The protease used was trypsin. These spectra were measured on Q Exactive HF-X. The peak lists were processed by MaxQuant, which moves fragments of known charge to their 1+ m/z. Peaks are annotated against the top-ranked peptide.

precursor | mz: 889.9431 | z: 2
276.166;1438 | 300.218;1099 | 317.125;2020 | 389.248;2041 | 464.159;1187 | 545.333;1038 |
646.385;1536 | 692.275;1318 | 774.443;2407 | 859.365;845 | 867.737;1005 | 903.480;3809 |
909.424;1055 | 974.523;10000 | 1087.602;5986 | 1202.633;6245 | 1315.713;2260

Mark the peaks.
y9: 974.523
y11: 1202.633
y10: 1087.602
y8: 903.480
y7: 774.443
y12: 1315.713
y3: 389.248
b3: 317.125
y6: 646.385
y2: 276.166
b6: 692.275
b4: 464.159
y5: 545.333

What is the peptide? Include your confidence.
VGC(+57.02)M(+15.99)LDLAEQTGVITR
Confidence in the match: firm, 99%